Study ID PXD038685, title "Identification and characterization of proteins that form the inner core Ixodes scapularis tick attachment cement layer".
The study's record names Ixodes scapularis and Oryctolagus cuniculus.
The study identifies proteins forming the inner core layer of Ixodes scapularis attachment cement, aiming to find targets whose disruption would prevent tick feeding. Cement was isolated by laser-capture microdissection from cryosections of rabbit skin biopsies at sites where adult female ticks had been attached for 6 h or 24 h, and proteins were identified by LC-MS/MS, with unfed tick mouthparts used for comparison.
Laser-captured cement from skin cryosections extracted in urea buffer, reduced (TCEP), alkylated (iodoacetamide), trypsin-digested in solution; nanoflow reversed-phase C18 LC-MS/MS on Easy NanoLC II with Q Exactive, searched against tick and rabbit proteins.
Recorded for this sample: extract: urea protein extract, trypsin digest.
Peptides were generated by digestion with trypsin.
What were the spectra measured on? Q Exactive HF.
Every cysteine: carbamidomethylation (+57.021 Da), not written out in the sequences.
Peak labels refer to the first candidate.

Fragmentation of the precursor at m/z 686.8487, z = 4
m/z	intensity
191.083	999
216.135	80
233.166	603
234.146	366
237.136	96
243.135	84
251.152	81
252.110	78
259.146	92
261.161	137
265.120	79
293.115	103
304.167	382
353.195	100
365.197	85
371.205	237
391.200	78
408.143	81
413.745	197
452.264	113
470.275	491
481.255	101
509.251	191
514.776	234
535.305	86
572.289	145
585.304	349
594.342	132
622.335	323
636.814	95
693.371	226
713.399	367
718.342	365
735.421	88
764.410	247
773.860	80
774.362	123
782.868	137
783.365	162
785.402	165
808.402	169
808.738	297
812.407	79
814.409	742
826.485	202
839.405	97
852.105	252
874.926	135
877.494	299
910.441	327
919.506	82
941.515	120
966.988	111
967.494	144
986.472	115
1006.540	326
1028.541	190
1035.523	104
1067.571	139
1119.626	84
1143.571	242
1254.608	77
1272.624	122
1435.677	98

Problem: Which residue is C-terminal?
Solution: K, that is, lysine.

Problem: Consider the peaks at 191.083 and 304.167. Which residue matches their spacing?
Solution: Gap 113.084: leucine or isoleucine (L/I), residue mass 113.084.

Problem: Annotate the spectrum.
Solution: b1 at 191.083, y2-18 at 216.135, y2 at 234.146, int VH at 237.136, int LE at 243.135, int HL at 251.152, int NH at 252.110, int EY-28 at 265.120, int EY at 293.115, b2 at 304.167, y3-18 at 353.195, int LNH at 365.197, y3 at 371.205, b3 at 391.200, int YED at 408.143, y7(2+) at 413.745, y4-18 at 452.264, y4 at 470.275, y9(2+) at 514.776, y10(2+) at 572.289, y5 at 585.304, y11(2+) at 636.814, y6 at 713.399, y12(2+) at 718.342, y13-18(2+) at 773.860, y13-18(2+) isotope at 774.362, y13(2+) at 782.868, y13(2+) isotope at 783.365, y21(3+) at 785.402, b7 at 812.407, y22(3+) at 814.409, y7 at 826.485, y14(2+) at 839.405, y23(3+) at 852.105, y15(2+) at 874.926, y16(2+) at 910.441, y8 at 941.515, y17(2+) at 966.988, y17(2+) isotope at 967.494, y9 at 1028.541, y18(2+) at 1035.523, b10 at 1067.571, y10 at 1143.571, y11-18 at 1254.608, y11 at 1272.624, y12 at 1435.677

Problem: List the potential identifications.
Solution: {"[Carbamyl]-FISGLNHLAALEYEDSDIKDVHSK": "90%"}

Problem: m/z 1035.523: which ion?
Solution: You are looking at y18(2+) at m/z 1035.523, which corresponds to the last 18 residues (HLAALEYEDSDIKDVHSK), charge 2+.

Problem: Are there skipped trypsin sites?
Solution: After K19; 1 in total.